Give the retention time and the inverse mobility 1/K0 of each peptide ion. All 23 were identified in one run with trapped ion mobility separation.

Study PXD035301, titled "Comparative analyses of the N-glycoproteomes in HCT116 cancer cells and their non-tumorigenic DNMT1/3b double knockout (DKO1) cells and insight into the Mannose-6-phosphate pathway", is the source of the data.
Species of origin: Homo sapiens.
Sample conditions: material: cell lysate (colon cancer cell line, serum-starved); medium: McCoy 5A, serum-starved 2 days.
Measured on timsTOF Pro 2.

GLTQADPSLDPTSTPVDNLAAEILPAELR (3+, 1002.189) RT 50.5 min; 1/K0 = 1.044
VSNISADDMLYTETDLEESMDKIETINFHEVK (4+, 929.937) RT 48.8 min; 1/K0 = 1.118
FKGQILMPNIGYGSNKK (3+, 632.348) RT 25.9 min; 1/K0 = 0.910
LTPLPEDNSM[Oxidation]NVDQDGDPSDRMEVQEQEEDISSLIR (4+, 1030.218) RT 41.7 min; 1/K0 = 1.001
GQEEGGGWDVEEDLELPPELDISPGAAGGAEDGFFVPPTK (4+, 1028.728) RT 50.7 min; 1/K0 = 1.130
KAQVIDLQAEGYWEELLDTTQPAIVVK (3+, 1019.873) RT 49.6 min; 1/K0 = 1.081
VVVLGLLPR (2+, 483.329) RT 37.8 min; 1/K0 = 0.848
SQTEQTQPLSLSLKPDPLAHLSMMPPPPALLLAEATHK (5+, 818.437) RT 49.2 min; 1/K0 = 1.115
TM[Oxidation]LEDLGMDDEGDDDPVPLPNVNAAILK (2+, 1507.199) RT 48.7 min; 1/K0 = 1.403
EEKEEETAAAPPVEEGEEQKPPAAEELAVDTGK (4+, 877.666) RT 26.1 min; 1/K0 = 0.895
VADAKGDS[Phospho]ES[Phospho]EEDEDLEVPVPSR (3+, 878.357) RT 32.3 min; 1/K0 = 0.907
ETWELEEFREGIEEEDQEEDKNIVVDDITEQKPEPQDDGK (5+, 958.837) RT 41.1 min; 1/K0 = 1.064
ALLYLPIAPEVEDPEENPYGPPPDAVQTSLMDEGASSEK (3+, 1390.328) RT 50.1 min; 1/K0 = 1.210
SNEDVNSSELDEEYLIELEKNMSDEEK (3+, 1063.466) RT 44.0 min; 1/K0 = 1.187
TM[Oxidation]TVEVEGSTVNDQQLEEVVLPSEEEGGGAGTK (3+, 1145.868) RT 38.1 min; 1/K0 = 1.094
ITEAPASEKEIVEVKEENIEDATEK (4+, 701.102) RT 25.9 min; 1/K0 = 0.925
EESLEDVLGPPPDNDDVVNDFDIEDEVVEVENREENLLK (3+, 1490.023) RT 50.9 min; 1/K0 = 1.238
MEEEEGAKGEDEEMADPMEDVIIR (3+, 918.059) RT 35.7 min; 1/K0 = 0.976
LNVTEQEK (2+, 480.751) RT 9.0 min; 1/K0 = 0.800
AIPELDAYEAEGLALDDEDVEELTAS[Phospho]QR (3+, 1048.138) RT 49.7 min; 1/K0 = 1.075
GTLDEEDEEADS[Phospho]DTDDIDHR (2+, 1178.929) RT 21.1 min; 1/K0 = 1.198
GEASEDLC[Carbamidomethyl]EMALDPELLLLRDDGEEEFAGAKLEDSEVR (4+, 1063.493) RT 49.4 min; 1/K0 = 1.228
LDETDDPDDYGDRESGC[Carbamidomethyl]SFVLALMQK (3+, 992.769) RT 43.4 min; 1/K0 = 1.019